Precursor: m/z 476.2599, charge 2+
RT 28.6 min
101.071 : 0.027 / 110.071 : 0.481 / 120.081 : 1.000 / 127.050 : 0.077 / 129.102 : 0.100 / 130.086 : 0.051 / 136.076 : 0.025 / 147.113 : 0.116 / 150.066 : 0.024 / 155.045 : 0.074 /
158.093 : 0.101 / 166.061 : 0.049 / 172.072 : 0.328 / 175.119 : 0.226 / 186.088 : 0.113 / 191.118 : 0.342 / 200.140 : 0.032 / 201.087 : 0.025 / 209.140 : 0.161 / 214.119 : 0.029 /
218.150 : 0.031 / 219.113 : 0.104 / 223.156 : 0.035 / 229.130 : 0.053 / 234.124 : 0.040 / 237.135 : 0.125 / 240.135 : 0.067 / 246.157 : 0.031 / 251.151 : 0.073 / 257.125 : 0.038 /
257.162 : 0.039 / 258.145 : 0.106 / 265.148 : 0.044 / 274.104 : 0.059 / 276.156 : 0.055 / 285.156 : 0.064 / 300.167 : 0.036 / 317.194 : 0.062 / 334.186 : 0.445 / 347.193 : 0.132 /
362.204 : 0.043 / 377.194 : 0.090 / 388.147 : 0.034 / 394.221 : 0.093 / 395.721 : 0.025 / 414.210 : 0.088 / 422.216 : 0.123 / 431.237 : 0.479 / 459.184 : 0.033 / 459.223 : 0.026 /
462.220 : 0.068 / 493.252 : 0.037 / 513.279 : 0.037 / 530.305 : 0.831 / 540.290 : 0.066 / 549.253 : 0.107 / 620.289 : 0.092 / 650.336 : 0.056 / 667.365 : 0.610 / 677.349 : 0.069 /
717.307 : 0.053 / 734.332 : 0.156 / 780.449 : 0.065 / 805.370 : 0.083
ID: GNIHVNAAR (confidence 0.99)
Modifications: none; Elemental formula: C39H66N16O12; Theoretical neutral mass: 950.5046 Da; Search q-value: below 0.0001; Taxon: Fusobacterium nucleatum
Fragment assignments:
101.071 : 0.027 = unknown / 110.071 : 0.481 = imm H / 120.081 : 1.000 = unknown / 127.050 : 0.077 = unknown / 129.102 : 0.100 = unknown / 130.086 : 0.051 = unknown / 136.076 : 0.025 = unknown / 147.113 : 0.116 = unknown / 150.066 : 0.024 = unknown / 155.045 : 0.074 = b2-NH3+ /
158.093 : 0.101 = y1-NH3+ / 166.061 : 0.049 = unknown / 172.072 : 0.328 = b2+ / 175.119 : 0.226 = y1+ / 186.088 : 0.113 = internal-NA / 191.118 : 0.342 = unknown / 200.140 : 0.032 = unknown / 201.087 : 0.025 = unknown / 209.140 : 0.161 = internal-HV-CO / 214.119 : 0.029 = internal-VN /
218.150 : 0.031 = unknown / 219.113 : 0.104 = unknown / 223.156 : 0.035 = internal-IH-CO / 229.130 : 0.053 = y2-NH3+ / 234.124 : 0.040 = unknown / 237.135 : 0.125 = internal-HV / 240.135 : 0.067 = unknown / 246.157 : 0.031 = y2+ / 251.151 : 0.073 = internal-IH / 257.125 : 0.038 = internal-NAA /
257.162 : 0.039 = a3+ / 258.145 : 0.106 = unknown / 265.148 : 0.044 = unknown / 274.104 : 0.059 = unknown / 276.156 : 0.055 = unknown / 285.156 : 0.064 = b3+ / 300.167 : 0.036 = y3-NH3+ / 317.194 : 0.062 = y3+ / 334.186 : 0.445 = y6++ / 347.193 : 0.132 = unknown /
362.204 : 0.043 = unknown / 377.194 : 0.090 = unknown / 388.147 : 0.034 = unknown / 394.221 : 0.093 = a4+ / 395.721 : 0.025 = unknown / 414.210 : 0.088 = y4-NH3+ / 422.216 : 0.123 = b4+ / 431.237 : 0.479 = y4+ / 459.184 : 0.033 = unknown / 459.223 : 0.026 = unknown /
462.220 : 0.068 = unknown / 493.252 : 0.037 = unknown / 513.279 : 0.037 = y5-NH3+ / 530.305 : 0.831 = y5+ / 540.290 : 0.066 = unknown / 549.253 : 0.107 = unknown / 620.289 : 0.092 = unknown / 650.336 : 0.056 = y6-NH3+ / 667.365 : 0.610 = y6+ / 677.349 : 0.069 = unknown /
717.307 : 0.053 = unknown / 734.332 : 0.156 = unknown / 780.449 : 0.065 = y7+ / 805.370 : 0.083 = unknown
Probable second peptide in the scan: FANASDAEK [z=2] - y1+ 147.113 | b2+ 219.113 | y2+ 276.156 | y3+ 347.193 | y4+ 462.220 | y5+ 549.253 | y6+ 620.289 | y7+ 734.332 | y8+ 805.370

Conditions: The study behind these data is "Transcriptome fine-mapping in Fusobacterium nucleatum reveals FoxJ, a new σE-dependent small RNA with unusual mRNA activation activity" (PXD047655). The material is from Fusobacterium nucleatum subsp. nucleatum ATCC 23726. Experimental condition: strain: ATCC 23726; material: cells; genome: NZ_CP028109.1. The digesting enzyme was trypsin. The measurements used Orbitrap Fusion as the mass spectrometer and HCD for fragmentation.